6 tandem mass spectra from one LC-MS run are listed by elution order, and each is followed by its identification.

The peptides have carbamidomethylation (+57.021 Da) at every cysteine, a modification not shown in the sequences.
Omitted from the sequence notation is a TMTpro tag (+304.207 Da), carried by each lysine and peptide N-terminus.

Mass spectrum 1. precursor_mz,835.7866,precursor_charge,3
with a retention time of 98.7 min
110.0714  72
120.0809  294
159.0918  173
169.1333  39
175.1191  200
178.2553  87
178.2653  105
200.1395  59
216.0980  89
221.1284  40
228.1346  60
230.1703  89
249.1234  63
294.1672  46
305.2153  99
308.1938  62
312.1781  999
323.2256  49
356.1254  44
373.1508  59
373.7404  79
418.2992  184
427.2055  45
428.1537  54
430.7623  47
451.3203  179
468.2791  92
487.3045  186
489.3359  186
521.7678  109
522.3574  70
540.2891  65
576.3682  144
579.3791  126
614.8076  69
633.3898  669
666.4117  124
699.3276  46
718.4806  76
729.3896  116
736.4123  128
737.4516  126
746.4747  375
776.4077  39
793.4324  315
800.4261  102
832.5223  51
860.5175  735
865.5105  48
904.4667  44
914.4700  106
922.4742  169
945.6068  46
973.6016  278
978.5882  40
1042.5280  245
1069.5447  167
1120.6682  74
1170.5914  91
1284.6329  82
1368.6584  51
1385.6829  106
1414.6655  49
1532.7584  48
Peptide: LASGINLFTNTFEGPVLDHR
P(correct): 99%
Other candidates: none
Molecular formula: C107[13C]7H178N28[15N]2O33; Measured neutral mass: 2504.338 Da
Peaks accounted for:
110.0714  72 imm. H
120.0809  294 imm. F
159.0918  173 ?
169.1333  39 ?
175.1191  200 y1
178.2553  87 ?
178.2653  105 ?
200.1395  59 int(IN-CO)
216.0980  89 int(TN)
221.1284  40 int(FT-CO)
228.1346  60 int(IN)
230.1703  89 ?
249.1234  63 int(FT)
294.1672  46 y2-H2O
305.2153  99 whole tag
308.1938  62 ?
312.1781  999 y2
323.2256  49 ?
356.1254  44 ?
373.1508  59 ?
373.7404  79 ?
418.2992  184 b1
427.2055  45 y3
428.1537  54 ?
430.7623  47 ?
451.3203  179 ?
468.2791  92 ?
487.3045  186 ?
489.3359  186 b2
521.7678  109 ?
522.3574  70 ?
540.2891  65 y4
576.3682  144 b3
579.3791  126 ?
614.8076  69 ?
633.3898  669 b4
666.4117  124 ?
699.3276  46 ?
718.4806  76 a5
729.3896  116 ?
736.4123  128 y6
737.4516  126 ?
746.4747  375 b5
776.4077  39 y7-NH3
793.4324  315 y7
800.4261  102 ?
832.5223  51 a6
860.5175  735 b6
865.5105  48 ?
904.4667  44 y8-H2O
914.4700  106 ?
922.4742  169 y8
945.6068  46 a7
973.6016  278 b7
978.5882  40 ?
1042.5280  245 ?
1069.5447  167 y9
1120.6682  74 b8
1170.5914  91 y10
1284.6329  82 y11
1368.6584  51 y12-NH3
1385.6829  106 y12
1414.6655  49 ?
1532.7584  48 y13

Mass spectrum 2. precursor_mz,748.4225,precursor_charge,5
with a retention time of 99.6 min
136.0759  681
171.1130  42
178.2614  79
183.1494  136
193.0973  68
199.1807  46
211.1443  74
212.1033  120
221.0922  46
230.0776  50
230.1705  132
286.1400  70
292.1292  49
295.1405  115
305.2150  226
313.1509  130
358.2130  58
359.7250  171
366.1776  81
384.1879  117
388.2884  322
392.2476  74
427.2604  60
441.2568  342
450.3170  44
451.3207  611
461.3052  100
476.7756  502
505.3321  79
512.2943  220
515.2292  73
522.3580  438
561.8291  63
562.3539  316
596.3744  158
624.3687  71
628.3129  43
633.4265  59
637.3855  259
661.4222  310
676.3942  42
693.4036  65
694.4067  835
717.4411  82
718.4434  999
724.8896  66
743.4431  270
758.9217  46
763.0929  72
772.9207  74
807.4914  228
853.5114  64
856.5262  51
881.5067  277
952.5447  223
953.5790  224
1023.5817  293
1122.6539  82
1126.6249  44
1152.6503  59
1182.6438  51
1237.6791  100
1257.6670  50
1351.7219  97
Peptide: SLGVGYAAVDNPIFYKPNTAMLLGDAK
P(correct): 99%
Other candidates: none
Molecular formula: C153[13C]21H276N34[15N]6O47S; Measured neutral mass: 3737.076 Da
Peaks accounted for:
136.0759  681 imm. Y
171.1130  42 int(LG)
178.2614  79 ?
183.1494  136 int(PI-CO)
193.0973  68 int(GY-CO)
199.1807  46 ?
211.1443  74 int(PI)
212.1033  120 int(NP)
221.0922  46 int(GY)
230.0776  50 int(DN)
230.1705  132 ?
286.1400  70 int(AVD)
292.1292  49 int(GYA)
295.1405  115 int(PNT-H2O)
305.2150  226 whole tag
313.1509  130 int(PNT)
358.2130  58 int(PIF)
359.7250  171 ?
366.1776  81 ?
384.1879  117 int(PNTA)
388.2884  322 ?
392.2476  74 b1
427.2604  60 ?
441.2568  342 ?
450.3170  44 ?
451.3207  611 y1
461.3052  100 ?
476.7756  502 ?
505.3321  79 b2
512.2943  220 ?
515.2292  73 int(PNTAM)
522.3580  438 y2
561.8291  63 y8++
562.3539  316 b3
596.3744  158 int(YK)
624.3687  71 ?
628.3129  43 int(PNTAML)
633.4265  59 a4
637.3855  259 y3
661.4222  310 b4
676.3942  42 y4-H2O
693.4036  65 ?
694.4067  835 y4
717.4411  82 ?
718.4434  999 b5
724.8896  66 ?
743.4431  270 int(FYK)
758.9217  46 ?
763.0929  72 ?
772.9207  74 ?
807.4914  228 y5
853.5114  64 a6
856.5262  51 int(IFYK)
881.5067  277 b6
952.5447  223 b7
953.5790  224 int(PIFYK)
1023.5817  293 b8
1122.6539  82 b9
1126.6249  44 ?
1152.6503  59 b16++
1182.6438  51 ?
1237.6791  100 b10
1257.6670  50 ?
1351.7219  97 b11

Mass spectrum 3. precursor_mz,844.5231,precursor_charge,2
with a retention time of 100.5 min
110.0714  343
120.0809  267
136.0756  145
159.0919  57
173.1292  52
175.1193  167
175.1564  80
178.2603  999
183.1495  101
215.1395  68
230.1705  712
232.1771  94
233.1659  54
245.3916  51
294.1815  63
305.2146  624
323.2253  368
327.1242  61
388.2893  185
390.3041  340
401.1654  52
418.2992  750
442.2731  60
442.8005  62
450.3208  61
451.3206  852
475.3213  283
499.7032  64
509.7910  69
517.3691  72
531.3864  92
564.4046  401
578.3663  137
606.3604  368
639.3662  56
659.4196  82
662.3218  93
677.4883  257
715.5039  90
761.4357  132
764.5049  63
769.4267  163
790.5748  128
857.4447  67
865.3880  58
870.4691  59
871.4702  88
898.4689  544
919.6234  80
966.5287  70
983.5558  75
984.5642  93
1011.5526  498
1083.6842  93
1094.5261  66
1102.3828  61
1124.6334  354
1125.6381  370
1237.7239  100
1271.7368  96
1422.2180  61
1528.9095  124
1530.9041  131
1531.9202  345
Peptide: LGMYELLLK
P(correct): 99%
Other candidates: none
Molecular formula: C67[13C]14H136N12[15N]4O19S; Measured neutral mass: 1687.032 Da
Peaks accounted for:
110.0714  343 ?
120.0809  267 ?
136.0756  145 imm. Y
159.0919  57 ?
173.1292  52 ?
175.1193  167 ?
175.1564  80 ?
178.2603  999 ?
183.1495  101 ?
215.1395  68 ?
230.1705  712 ?
232.1771  94 ?
233.1659  54 ?
245.3916  51 ?
294.1815  63 ?
305.2146  624 whole tag
323.2253  368 ?
327.1242  61 ?
388.2893  185 ?
390.3041  340 a1
401.1654  52 ?
418.2992  750 b1
442.2731  60 ?
442.8005  62 ?
450.3208  61 ?
451.3206  852 y1
475.3213  283 b2
499.7032  64 ?
509.7910  69 ?
517.3691  72 ?
531.3864  92 ?
564.4046  401 y2
578.3663  137 a3
606.3604  368 b3
639.3662  56 ?
659.4196  82 ?
662.3218  93 ?
677.4883  257 y3
715.5039  90 ?
761.4357  132 ?
764.5049  63 ?
769.4267  163 b4
790.5748  128 y4
857.4447  67 ?
865.3880  58 ?
870.4691  59 a5
871.4702  88 ?
898.4689  544 b5
919.6234  80 y5
966.5287  70 ?
983.5558  75 a6
984.5642  93 a6 13C
1011.5526  498 b6
1083.6842  93 ?
1094.5261  66 ?
1102.3828  61 ?
1124.6334  354 b7
1125.6381  370 b7 13C
1237.7239  100 b8
1271.7368  96 ?
1422.2180  61 ?
1528.9095  124 ?
1530.9041  131 ?
1531.9202  345 ?

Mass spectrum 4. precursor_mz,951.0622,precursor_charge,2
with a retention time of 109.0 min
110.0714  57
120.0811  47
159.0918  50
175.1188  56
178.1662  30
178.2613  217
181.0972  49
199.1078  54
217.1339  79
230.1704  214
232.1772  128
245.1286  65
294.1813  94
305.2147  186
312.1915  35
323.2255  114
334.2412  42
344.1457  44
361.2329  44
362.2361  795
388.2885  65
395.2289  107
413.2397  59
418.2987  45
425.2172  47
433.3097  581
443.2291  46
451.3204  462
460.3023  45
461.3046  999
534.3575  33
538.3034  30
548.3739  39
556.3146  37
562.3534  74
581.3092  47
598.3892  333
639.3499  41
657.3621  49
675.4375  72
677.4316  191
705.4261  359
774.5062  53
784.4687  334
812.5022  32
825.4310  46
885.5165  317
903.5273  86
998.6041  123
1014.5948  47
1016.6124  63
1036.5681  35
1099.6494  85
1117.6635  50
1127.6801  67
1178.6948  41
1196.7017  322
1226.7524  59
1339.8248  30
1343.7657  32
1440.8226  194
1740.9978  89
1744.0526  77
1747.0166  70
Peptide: GVPFPTLTWFK
P(correct): 99%
Other candidates: none
Molecular formula: C82[13C]14H143N15[15N]4O20; Measured neutral mass: 1900.110 Da
Peaks accounted for:
110.0714  57 ?
120.0811  47 imm. F
159.0918  50 imm. W
175.1188  56 ?
178.1662  30 ?
178.2613  217 ?
181.0972  49 int(PT-H2O)
199.1078  54 int(PT)
217.1339  79 int(PF-CO)
230.1704  214 ?
232.1772  128 ?
245.1286  65 int(PF)
294.1813  94 int(PTL-H2O)
305.2147  186 whole tag
312.1915  35 int(PTL)
323.2255  114 ?
334.2412  42 a1
344.1457  44 ?
361.2329  44 ?
362.2361  795 b1
388.2885  65 ?
395.2289  107 ?
413.2397  59 int(PTLT)
418.2987  45 ?
425.2172  47 ?
433.3097  581 a2
443.2291  46 int(PFPT)
451.3204  462 y1
460.3023  45 ?
461.3046  999 b2
534.3575  33 ?
538.3034  30 ?
548.3739  39 ?
556.3146  37 int(PFPTL)
562.3534  74 ?
581.3092  47 ?
598.3892  333 y2
639.3499  41 ?
657.3621  49 int(PFPTLT)
675.4375  72 ?
677.4316  191 a4
705.4261  359 b4
774.5062  53 ?
784.4687  334 y3
812.5022  32 ?
825.4310  46 ?
885.5165  317 y4
903.5273  86 b6
998.6041  123 y5
1014.5948  47 ?
1016.6124  63 b7
1036.5681  35 ?
1099.6494  85 y6
1117.6635  50 b8
1127.6801  67 ?
1178.6948  41 y7-H2O
1196.7017  322 y7
1226.7524  59 ?
1339.8248  30 ?
1343.7657  32 y8
1440.8226  194 y9
1740.9978  89 ?
1744.0526  77 ?
1747.0166  70 ?
Further peaks fit a co-eluting peptide: SGLLVLTTPLATLAAR, 2+, precursor 951.09. Ions: y1 (175.1188), b3 (562.3534), b4 (675.4375), b5 (774.5062), y8 (812.5022), y10 (1014.5948), y11 (1127.6801), y12 (1226.7524), y13 (1339.8248)

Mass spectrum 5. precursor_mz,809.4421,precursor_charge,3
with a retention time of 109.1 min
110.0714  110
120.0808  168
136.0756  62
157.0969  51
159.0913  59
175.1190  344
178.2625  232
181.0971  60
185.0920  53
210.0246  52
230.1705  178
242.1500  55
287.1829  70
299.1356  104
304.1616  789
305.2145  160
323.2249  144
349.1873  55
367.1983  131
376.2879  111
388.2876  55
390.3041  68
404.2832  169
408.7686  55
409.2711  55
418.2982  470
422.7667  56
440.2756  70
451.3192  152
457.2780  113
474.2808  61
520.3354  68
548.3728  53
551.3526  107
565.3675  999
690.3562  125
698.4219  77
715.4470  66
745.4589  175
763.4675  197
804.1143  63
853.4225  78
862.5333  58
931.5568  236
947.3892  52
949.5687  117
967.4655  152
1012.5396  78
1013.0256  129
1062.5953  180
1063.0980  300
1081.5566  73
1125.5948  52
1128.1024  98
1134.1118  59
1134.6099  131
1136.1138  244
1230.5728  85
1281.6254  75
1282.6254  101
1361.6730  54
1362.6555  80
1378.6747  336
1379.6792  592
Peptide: LFPTVSVPSNLNYSEWLR
P(correct): 99%
Other candidates: none
Molecular formula: C107[13C]7H173N25[15N]2O31; Measured neutral mass: 2425.304 Da
Peaks accounted for:
110.0714  110 ?
120.0808  168 imm. F
136.0756  62 imm. Y
157.0969  51 ?
159.0913  59 imm. W
175.1190  344 y1
178.2625  232 ?
181.0971  60 ?
185.0920  53 ?
210.0246  52 ?
230.1705  178 ?
242.1500  55 ?
287.1829  70 ?
299.1356  104 int(PSN)
304.1616  789 ?
305.2145  160 whole tag
323.2249  144 ?
349.1873  55 ?
367.1983  131 ?
376.2879  111 ?
388.2876  55 ?
390.3041  68 a1
404.2832  169 ?
408.7686  55 ?
409.2711  55 ?
418.2982  470 b1
422.7667  56 ?
440.2756  70 ?
451.3192  152 ?
457.2780  113 ?
474.2808  61 y3
520.3354  68 ?
548.3728  53 ?
551.3526  107 ?
565.3675  999 b2
690.3562  125 y5
698.4219  77 ?
715.4470  66 ?
745.4589  175 b4-H2O
763.4675  197 b4
804.1143  63 ?
853.4225  78 y6
862.5333  58 b5
931.5568  236 b6-H2O
947.3892  52 ?
949.5687  117 b6
967.4655  152 y7
1012.5396  78 ?
1013.0256  129 ?
1062.5953  180 ?
1063.0980  300 ?
1081.5566  73 ?
1125.5948  52 ?
1128.1024  98 ?
1134.1118  59 ?
1134.6099  131 ?
1136.1138  244 ?
1230.5728  85 ?
1281.6254  75 y10
1282.6254  101 y10 13C
1361.6730  54 ?
1362.6555  80 ?
1378.6747  336 y11
1379.6792  592 ?

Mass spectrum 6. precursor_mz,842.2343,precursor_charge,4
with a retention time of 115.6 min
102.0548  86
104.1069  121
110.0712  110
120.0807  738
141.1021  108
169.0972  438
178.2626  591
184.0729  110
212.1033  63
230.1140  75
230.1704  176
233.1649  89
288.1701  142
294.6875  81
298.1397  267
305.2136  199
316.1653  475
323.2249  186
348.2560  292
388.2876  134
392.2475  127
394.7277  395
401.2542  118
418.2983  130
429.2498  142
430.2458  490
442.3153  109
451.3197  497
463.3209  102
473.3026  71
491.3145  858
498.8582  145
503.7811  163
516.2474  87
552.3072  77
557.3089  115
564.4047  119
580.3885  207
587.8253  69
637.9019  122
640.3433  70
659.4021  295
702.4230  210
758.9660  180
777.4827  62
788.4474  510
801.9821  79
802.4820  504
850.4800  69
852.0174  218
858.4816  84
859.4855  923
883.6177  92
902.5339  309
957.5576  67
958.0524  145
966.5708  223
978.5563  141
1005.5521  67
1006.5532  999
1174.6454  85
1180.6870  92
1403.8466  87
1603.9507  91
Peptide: SVPAEAFPAFLQTVSLEDYLKK
P(correct): 99%
Other candidates: none
Molecular formula: C139[13C]21H252N28[15N]6O43; Measured neutral mass: 3364.908 Da
Peaks accounted for:
102.0548  86 imm. E
104.1069  121 ?
110.0712  110 ?
120.0807  738 imm. F
141.1021  108 int(PA-CO)
169.0972  438 int(PA)
178.2626  591 ?
184.0729  110 ?
212.1033  63 int(QT-H2O)
230.1140  75 int(QT)
230.1704  176 ?
233.1649  89 ?
288.1701  142 ?
294.6875  81 ?
298.1397  267 int(PAE)
305.2136  199 whole tag
316.1653  475 int(AFP)
323.2249  186 ?
348.2560  292 ?
388.2876  134 ?
392.2475  127 b1
394.7277  395 ?
401.2542  118 ?
418.2983  130 ?
429.2498  142 int(PAFL)
430.2458  490 ?
442.3153  109 y2++
451.3197  497 y1
463.3209  102 a2
473.3026  71 b2-H2O
491.3145  858 b2
498.8582  145 y3++
503.7811  163 ?
516.2474  87 int(PAEAF)
552.3072  77 ?
557.3089  115 int(PAFLQ)
564.4047  119 ?
580.3885  207 y4++
587.8253  69 ?
637.9019  122 y5++
640.3433  70 ?
659.4021  295 b4
702.4230  210 y6++
758.9660  180 y7++
777.4827  62 ?
788.4474  510 b5
801.9821  79 ?
802.4820  504 y8++
850.4800  69 ?
852.0174  218 y9++
858.4816  84 ?
859.4855  923 b6
883.6177  92 y2
902.5339  309 y10++
957.5576  67 y11-H2O++
958.0524  145 y11-NH3++
966.5708  223 y11++
978.5563  141 a7
1005.5521  67 ?
1006.5532  999 b7
1174.6454  85 b9
1180.6870  92 y15++
1403.8466  87 y6
1603.9507  91 y8

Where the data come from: Sample from Mus musculus. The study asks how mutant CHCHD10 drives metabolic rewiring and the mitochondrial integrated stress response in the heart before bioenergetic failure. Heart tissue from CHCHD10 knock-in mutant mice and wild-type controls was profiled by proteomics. Recorded for this sample: material: heart. Digestion protease: trypsin. Fragmentation: HCD; instrument: Orbitrap Fusion Lumos.